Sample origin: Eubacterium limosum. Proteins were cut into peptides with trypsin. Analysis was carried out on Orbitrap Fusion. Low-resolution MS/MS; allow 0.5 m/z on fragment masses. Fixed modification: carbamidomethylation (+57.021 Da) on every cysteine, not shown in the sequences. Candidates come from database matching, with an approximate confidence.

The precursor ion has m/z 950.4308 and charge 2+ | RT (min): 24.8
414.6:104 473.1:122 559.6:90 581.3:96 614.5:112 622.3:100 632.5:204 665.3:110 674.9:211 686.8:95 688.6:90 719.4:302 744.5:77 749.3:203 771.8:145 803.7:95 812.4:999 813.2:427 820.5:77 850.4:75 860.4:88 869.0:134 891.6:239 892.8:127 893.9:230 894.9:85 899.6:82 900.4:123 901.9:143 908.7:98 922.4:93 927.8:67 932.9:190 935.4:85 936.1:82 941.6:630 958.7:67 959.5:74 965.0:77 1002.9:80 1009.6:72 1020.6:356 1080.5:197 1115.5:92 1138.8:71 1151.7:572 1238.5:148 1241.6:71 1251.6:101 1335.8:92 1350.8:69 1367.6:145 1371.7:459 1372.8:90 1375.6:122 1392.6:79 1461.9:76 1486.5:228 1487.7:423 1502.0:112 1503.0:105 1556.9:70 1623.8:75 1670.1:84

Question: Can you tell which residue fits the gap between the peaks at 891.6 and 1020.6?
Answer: Measured gap 129.0 versus residue mass 129.0: a match to glutamate (E).

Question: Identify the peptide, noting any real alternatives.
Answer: LYHDGYMEATSVEQTR
Estimated confidence: almost certain
Runners-up: none in contention

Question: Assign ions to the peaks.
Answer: 632.5 is y5, 719.4 is y6, 749.3 is b6, 812.4 is y14++, 820.5 is y7, 891.6 is y8, 893.9 is y15++, 941.6 is precursor-H2O++, 1009.6 is b8, 1020.6 is y9, 1080.5 is b9, 1151.7 is y10, 1367.6 is b12, 1371.7 is y12, 1372.8 is y12 isotope, 1623.8 is y14

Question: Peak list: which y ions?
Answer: y5, y6, y7, y8, y9, y10, y12, y14 and y15.

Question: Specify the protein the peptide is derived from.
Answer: tryptophan synthase (PTZ04_05210, A0ABT5UL52), residues 353 to 368 (not unique: other genes encoding it, 2).

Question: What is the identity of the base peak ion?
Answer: m/z 812.4: y14++, the last 14 residues (HDGYMEATSVEQTR), charge 2+.

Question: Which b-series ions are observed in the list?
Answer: b6, b8, b9 and b12.